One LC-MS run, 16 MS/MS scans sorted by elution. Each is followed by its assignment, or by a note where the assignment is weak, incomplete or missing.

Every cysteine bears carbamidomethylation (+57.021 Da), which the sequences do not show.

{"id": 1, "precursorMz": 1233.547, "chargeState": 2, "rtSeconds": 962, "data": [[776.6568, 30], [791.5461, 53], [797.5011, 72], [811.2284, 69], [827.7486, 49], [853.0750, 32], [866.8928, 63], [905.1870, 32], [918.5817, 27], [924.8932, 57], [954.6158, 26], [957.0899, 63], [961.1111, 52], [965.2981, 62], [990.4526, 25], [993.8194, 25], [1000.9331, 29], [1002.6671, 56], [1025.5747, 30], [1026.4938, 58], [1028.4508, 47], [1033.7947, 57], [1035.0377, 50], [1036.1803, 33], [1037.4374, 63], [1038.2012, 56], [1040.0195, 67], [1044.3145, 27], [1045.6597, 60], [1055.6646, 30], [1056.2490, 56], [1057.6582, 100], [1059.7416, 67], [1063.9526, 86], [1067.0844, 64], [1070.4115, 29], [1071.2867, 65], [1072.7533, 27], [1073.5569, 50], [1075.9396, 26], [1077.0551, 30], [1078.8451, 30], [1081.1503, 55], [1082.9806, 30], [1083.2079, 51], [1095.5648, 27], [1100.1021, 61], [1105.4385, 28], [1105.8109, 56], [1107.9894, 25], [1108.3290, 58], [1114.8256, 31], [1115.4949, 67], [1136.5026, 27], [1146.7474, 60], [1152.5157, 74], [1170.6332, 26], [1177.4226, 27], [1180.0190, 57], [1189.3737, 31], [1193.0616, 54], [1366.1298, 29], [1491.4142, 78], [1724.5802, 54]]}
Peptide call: no reliable match
Observed mass: 2465.079 Da

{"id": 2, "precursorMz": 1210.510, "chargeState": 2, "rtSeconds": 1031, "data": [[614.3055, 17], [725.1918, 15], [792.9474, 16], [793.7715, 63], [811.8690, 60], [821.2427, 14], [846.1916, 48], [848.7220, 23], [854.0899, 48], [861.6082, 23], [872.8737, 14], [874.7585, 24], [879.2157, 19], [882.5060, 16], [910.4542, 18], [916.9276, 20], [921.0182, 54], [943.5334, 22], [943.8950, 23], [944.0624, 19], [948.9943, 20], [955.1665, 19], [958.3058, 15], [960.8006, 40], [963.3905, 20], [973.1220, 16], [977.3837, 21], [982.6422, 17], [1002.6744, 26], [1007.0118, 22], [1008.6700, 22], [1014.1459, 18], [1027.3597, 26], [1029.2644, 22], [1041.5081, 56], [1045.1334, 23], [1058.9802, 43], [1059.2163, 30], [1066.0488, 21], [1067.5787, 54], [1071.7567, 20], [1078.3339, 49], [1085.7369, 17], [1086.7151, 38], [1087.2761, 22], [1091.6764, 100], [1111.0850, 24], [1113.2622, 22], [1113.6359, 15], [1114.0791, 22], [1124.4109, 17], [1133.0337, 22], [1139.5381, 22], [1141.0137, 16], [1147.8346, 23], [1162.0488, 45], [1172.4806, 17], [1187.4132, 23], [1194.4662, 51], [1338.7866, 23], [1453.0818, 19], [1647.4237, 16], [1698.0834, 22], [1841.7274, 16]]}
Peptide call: no confident match
Observed mass: 2419.005 Da

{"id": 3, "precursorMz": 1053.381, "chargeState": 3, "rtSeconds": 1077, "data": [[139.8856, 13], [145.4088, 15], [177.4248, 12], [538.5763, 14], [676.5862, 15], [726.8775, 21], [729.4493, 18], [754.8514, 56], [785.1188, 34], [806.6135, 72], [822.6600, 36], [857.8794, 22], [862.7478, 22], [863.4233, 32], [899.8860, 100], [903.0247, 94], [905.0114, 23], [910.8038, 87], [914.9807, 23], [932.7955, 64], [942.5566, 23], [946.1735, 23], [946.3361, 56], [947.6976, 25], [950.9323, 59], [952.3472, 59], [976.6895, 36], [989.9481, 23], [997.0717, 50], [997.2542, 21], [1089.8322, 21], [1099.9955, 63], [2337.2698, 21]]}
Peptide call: not identified
Observed mass: 3157.121 Da

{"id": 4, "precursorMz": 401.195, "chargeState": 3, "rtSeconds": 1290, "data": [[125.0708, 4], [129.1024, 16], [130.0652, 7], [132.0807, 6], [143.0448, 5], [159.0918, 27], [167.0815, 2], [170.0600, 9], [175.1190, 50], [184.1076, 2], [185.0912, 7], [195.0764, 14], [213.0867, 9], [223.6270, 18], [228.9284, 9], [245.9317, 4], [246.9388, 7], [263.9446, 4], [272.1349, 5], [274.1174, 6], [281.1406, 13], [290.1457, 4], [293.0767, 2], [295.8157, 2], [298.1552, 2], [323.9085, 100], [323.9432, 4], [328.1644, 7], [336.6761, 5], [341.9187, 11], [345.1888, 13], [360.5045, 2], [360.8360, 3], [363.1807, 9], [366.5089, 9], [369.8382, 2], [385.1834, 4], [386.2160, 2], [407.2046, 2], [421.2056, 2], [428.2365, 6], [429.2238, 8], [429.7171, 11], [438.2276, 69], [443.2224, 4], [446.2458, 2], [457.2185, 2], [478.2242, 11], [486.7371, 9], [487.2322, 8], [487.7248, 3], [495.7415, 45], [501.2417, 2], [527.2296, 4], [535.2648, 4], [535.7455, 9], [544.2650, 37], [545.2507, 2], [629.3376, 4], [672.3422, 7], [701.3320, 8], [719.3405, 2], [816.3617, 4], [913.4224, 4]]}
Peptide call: NPDWKDRDR (confident, 99%)
Modified residues: none; Monoisotopic mass: 1200.5636 Da; Taxon: Treponema denticola; Observed mass: 1200.563 Da
Annotated peaks: y6(2+) 438.2276, y1 175.1190, y7(2+) 495.7415, y8(2+) 544.2650, immonium W 159.0918, y3(2+) 223.6270, b2-NH3 195.0764, y5(2+) 345.1888, y4(2+) 281.1406, y6-NH3(2+) 429.7171, y7-H2O(2+) 486.7371, internal PD 213.0867, y8(3+) 363.1807, y3-NH3 429.2238, y7-NH3(2+) 487.2322, y5-NH3 672.3422, internal PD-CO 185.0912, y3-H2O 428.2365, y2-H2O 272.1349, y5-NH3(2+) 336.6761, y2 290.1457, y8-H2O(2+) 535.2648, a2 184.1076, y3 446.2458

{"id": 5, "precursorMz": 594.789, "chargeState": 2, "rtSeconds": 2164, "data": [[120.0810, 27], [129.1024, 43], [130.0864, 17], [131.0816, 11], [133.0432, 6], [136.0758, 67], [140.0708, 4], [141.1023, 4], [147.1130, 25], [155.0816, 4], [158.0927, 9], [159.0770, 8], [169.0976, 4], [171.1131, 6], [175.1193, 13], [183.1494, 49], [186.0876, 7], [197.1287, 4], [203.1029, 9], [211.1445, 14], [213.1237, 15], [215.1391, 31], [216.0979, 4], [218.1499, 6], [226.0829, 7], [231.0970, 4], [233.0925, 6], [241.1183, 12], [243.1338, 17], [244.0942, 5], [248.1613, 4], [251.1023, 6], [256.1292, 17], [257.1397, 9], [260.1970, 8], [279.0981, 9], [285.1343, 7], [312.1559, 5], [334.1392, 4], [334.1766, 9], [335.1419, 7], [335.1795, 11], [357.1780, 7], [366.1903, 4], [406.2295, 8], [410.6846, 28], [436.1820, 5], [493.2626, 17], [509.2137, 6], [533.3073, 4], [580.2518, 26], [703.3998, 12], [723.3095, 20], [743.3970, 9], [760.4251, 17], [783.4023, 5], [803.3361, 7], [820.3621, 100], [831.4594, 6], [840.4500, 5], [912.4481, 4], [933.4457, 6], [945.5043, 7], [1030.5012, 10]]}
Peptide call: no confident match
Observed mass: 1187.563 Da
A peptide near this m/z would explain some peaks: LENAGPLSGTTK (2+), giving y1 147.1130, b2 243.1338, y2 248.1613, b3 357.1780, y4 406.2295, y5 493.2626, y7 703.3998, y8 760.4251, y9 831.4594, y10 945.5043

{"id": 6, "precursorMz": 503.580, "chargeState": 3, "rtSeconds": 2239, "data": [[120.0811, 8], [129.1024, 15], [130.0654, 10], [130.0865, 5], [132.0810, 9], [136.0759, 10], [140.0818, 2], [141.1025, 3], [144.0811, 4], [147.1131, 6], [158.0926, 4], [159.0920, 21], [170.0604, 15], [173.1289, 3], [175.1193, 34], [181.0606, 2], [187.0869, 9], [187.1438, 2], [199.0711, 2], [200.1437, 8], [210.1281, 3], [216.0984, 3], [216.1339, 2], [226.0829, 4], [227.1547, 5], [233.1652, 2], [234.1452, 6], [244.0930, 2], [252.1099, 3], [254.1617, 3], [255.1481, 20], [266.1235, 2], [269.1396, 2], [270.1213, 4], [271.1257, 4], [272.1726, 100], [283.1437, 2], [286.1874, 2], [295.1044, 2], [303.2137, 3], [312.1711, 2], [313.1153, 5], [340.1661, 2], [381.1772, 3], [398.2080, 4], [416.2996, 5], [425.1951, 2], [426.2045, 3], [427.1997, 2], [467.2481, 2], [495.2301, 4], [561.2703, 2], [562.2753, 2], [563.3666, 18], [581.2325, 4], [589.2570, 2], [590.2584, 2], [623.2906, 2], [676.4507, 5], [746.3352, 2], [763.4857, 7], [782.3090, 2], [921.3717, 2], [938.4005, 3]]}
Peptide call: no reliable match
Observed mass: 1507.718 Da

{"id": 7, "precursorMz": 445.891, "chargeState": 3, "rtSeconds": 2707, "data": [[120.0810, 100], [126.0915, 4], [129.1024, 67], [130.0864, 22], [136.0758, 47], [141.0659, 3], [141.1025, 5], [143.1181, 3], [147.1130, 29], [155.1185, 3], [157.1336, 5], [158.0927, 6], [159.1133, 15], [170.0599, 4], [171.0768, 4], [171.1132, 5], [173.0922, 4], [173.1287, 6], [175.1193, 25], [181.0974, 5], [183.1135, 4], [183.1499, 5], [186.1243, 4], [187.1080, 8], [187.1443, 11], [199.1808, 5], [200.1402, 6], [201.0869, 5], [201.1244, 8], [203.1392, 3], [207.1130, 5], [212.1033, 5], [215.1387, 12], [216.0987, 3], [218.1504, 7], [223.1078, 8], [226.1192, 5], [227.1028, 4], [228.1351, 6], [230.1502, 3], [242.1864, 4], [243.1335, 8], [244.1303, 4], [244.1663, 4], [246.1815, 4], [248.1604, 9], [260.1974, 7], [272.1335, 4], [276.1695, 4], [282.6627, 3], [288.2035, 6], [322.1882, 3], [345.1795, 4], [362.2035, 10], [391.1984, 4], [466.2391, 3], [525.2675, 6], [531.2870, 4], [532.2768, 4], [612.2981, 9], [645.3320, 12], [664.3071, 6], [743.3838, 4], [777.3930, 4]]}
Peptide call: FKDVSFSYNTK (confident, 98%)
Modified residues: none; Monoisotopic mass: 1334.6507 Da; Taxon: Treponema denticola; Observed mass: 1334.651 Da
Annotated peaks: immonium F 120.0810, y1-H2O 129.1024, immonium Y 136.0758, y1 147.1130, y1-NH3 130.0864, internal VS-CO 159.1133, y3 362.2035, y2 248.1604, y5 612.2981, internal VS 187.1080, y4 525.2675, y3-NH3 345.1795, internal KD 244.1303, b3 391.1984, b2 276.1695, y3-NH3(2+) 173.0922, y2-H2O 230.1502, internal NT 216.0987

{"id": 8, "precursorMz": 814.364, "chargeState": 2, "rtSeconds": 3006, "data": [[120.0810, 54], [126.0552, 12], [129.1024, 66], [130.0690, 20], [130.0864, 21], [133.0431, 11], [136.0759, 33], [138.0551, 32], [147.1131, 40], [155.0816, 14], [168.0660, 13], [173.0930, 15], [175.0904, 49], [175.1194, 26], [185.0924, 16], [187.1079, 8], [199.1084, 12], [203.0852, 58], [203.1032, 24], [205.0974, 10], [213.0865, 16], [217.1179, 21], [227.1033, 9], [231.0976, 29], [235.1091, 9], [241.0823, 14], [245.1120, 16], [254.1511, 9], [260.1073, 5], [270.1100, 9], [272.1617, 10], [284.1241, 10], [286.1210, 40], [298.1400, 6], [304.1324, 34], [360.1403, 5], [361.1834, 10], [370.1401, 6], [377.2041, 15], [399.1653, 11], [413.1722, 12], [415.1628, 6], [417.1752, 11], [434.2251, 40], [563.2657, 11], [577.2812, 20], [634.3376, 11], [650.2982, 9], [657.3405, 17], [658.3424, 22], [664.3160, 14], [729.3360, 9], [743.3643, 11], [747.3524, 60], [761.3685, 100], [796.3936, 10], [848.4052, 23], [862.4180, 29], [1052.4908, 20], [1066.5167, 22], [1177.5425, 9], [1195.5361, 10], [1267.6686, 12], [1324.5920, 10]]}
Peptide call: no confident match
Observed mass: 1626.713 Da

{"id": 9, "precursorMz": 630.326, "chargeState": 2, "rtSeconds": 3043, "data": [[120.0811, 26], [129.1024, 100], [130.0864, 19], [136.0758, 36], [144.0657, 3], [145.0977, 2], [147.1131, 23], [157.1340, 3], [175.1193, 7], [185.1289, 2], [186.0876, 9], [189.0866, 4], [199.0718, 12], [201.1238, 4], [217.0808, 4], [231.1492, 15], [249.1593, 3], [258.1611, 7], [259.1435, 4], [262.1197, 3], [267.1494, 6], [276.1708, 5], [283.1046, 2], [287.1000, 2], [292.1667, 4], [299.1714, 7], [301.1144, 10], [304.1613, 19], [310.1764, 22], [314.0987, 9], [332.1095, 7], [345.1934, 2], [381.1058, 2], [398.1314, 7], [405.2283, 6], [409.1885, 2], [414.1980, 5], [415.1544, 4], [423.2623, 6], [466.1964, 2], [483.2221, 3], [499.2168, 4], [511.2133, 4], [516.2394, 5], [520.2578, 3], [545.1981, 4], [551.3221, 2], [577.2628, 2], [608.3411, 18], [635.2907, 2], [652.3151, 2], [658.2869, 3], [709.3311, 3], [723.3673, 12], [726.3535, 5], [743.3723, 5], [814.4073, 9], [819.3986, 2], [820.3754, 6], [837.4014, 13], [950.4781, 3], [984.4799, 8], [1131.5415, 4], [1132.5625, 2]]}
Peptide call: no confident match
Observed mass: 1258.637 Da

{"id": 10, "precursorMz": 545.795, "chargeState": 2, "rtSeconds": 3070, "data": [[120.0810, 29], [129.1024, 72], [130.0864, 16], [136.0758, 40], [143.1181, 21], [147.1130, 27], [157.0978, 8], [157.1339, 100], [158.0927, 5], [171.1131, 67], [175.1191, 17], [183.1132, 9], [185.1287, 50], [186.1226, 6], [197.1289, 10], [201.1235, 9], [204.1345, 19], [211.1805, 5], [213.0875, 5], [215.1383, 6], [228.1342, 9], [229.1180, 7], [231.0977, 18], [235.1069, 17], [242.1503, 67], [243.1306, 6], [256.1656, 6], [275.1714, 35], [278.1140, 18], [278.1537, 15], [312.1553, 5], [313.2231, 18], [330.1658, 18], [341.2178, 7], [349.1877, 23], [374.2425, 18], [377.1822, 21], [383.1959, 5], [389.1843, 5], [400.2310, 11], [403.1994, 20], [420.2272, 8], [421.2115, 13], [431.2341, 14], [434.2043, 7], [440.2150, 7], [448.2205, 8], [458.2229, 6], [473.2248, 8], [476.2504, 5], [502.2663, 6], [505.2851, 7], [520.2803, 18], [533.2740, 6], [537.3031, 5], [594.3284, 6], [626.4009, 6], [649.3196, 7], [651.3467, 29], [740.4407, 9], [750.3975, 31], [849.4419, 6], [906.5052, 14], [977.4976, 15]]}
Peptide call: unidentified
Observed mass: 1089.575 Da
A peptide near this m/z would explain some peaks: AIGVVGGYVAGK (2+), giving y1 147.1130, b2 185.1287, y2 204.1345, b3 242.1503, y3 275.1714, b4 341.2178, y4 374.2425, y5 537.3031, y6 594.3284, y7 651.3467, y10 906.5052

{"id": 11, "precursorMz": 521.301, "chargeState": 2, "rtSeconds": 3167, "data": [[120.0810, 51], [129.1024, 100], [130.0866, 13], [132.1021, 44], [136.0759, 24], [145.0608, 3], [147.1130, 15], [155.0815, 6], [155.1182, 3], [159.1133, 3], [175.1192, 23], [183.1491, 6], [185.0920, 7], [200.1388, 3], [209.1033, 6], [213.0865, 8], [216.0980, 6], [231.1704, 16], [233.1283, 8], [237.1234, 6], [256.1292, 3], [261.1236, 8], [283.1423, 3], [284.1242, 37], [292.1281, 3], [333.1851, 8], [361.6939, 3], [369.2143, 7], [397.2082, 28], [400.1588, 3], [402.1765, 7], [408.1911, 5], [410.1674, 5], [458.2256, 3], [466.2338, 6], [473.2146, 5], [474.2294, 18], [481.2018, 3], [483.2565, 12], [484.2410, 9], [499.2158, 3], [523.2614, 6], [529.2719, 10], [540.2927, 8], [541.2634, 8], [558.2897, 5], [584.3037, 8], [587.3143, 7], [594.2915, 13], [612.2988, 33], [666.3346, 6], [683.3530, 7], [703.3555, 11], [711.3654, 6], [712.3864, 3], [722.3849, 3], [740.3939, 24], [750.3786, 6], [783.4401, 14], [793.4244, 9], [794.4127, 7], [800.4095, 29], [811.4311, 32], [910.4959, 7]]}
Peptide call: KAPGELSGAVI (fairly confident, 85%); another sequence or form (doubtful, 15%)
Modified residues: none; Monoisotopic mass: 1040.5866 Da; Taxon: Treponema denticola; Observed mass: 1040.587 Da
Annotated peaks: y1 132.1021, internal PGE 284.1242, b9 811.4311, internal PGEL 397.2082, b8 740.3939, y2 231.1704, a9 783.4401, b5 483.2565, b9-H2O 793.4244, internal PGELS 484.2410, internal PGELSG 541.2634, b7-H2O(2+) 333.1851, b5-H2O(2+) 233.1283, b10 910.4959, b5-NH3 466.2338, internal SGA 216.0980, b8-H2O 722.3849, b2 200.1388, b8-H2O(2+) 361.6939

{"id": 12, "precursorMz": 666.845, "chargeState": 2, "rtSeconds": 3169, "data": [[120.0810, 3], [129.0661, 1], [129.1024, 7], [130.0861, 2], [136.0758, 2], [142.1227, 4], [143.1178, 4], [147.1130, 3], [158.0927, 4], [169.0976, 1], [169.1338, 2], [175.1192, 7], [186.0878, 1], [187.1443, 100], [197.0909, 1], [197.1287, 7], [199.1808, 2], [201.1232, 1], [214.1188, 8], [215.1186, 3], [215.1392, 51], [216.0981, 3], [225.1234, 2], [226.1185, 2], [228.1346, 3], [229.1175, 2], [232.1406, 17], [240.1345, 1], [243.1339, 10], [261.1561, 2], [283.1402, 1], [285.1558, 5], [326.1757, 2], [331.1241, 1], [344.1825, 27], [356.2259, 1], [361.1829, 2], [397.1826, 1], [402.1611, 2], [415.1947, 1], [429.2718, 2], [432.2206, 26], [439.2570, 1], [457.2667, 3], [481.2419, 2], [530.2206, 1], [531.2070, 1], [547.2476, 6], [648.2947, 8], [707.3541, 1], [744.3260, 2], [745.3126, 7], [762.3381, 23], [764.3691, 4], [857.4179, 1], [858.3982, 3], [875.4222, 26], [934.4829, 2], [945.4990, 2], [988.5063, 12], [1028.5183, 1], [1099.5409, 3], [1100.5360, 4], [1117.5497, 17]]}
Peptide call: none found
Observed mass: 1331.675 Da

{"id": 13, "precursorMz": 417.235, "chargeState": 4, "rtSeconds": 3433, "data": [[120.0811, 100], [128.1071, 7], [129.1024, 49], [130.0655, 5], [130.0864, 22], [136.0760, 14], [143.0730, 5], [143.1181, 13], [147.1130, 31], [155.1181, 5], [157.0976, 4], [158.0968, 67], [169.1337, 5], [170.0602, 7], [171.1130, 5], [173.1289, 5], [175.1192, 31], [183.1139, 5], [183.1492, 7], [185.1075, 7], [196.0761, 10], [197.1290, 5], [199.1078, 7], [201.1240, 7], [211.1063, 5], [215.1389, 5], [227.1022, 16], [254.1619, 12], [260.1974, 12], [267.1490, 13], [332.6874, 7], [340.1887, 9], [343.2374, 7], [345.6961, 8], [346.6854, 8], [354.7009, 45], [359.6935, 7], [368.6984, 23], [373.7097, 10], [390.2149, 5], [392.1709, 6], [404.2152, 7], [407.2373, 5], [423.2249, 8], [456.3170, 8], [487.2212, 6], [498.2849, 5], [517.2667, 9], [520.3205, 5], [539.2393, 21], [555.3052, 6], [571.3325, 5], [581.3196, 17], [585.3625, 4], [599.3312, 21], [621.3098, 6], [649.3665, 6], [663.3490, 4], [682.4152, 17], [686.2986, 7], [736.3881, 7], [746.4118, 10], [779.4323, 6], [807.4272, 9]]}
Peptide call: IPRPFTHAPEIM(ox)LK (fairly confident, 90%)
Modified residues: oxidation on M12; Monoisotopic mass: 1664.9072 Da; Taxon: Treponema denticola; Observed mass: 1664.911 Da
Annotated peaks: immonium F 120.0811, y1-H2O 129.1024, b3-H2O(2+) 175.1192, y1 147.1130, y1-NH3 130.0864, internal PRPFT 599.3312, y6-CH4SO 682.4152, y2 260.1974, y6 746.4118, y6(2+) 373.7097, internal PEI 340.1887, y4-CH4SO 456.3170, internal PRPFTH 736.3881, y3-CH4SO 343.2374, a2 183.1492, y5 649.3665, internal PEIM(ox) 487.2212, y4 520.3205, y3 407.2373, internal PRPF 498.2849, y5-CH4SO 585.3625

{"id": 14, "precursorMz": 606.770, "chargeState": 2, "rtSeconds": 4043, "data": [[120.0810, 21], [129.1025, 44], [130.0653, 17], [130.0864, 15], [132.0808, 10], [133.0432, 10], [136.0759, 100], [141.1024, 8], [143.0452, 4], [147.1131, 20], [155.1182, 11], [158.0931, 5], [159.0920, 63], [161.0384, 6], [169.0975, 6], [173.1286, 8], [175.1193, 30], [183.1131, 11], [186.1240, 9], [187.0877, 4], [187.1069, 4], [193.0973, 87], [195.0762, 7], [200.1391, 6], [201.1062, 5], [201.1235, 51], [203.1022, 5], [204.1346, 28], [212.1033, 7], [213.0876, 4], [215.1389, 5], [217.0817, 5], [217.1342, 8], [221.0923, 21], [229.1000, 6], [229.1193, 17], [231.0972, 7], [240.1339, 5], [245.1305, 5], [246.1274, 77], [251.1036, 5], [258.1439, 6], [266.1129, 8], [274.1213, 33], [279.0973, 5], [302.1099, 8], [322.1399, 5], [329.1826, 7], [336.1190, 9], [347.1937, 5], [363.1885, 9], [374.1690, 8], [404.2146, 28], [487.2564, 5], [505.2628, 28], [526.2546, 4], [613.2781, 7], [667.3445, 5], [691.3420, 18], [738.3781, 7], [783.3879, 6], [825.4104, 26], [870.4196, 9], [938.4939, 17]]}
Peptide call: no reliable match
Observed mass: 1211.525 Da

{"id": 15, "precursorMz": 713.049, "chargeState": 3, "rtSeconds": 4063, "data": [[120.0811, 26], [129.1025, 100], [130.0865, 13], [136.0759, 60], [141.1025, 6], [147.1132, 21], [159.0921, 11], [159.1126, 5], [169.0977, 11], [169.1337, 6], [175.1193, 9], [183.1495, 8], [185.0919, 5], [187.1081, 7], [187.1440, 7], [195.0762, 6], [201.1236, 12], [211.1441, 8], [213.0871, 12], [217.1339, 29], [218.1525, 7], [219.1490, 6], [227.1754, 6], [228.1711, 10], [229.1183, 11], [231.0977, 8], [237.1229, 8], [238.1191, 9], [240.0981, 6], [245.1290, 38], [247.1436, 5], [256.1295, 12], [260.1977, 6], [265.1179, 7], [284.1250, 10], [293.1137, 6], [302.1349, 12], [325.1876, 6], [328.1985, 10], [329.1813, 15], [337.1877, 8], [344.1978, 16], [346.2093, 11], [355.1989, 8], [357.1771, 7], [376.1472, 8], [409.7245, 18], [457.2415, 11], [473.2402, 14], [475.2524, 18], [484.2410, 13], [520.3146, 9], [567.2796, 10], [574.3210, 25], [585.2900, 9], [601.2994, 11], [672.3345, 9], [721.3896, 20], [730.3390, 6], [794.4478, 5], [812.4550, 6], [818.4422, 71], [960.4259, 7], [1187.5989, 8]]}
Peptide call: unknown
Observed mass: 2136.125 Da

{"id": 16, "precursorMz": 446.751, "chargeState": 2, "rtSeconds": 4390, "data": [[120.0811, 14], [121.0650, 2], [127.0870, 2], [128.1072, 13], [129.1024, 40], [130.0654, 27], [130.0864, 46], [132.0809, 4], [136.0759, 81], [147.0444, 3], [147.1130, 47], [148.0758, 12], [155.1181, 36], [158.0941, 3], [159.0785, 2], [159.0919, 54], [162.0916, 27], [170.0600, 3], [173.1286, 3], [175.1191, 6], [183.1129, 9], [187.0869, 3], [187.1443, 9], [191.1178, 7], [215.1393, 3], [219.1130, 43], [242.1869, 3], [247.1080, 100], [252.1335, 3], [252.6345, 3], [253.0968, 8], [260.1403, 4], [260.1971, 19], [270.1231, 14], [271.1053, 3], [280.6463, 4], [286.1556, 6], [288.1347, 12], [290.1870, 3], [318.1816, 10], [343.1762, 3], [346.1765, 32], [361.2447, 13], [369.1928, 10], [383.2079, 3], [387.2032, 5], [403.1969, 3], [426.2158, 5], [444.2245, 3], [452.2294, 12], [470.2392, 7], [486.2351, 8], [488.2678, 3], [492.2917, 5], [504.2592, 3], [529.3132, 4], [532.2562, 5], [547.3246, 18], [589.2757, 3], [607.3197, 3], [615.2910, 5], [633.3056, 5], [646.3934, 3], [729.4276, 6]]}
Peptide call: VM(ox)RTELK (tentative, 40%); another sequence or form (tentative, 60%)
Observed mass: 891.487 Da
Annotated peaks: b2 247.1080, y1 147.1130, y1-NH3 130.0864, a2 219.1130, y1-H2O 129.1024, y2 260.1971, b2-CH4SO 183.1129, y6-CH4SO 729.4276, b5 633.3056, b5-H2O 615.2910, y5 646.3934, y2-H2O 242.1869, b4(2+) 252.6345, b4 504.2592

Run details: Sample organism: Treponema denticola ATCC 35405. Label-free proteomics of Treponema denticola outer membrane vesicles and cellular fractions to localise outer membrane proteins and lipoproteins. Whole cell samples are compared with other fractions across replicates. The proteins underwent trypsin digestion. Acquisition details: instrument Q Exactive, fragmentation HCD.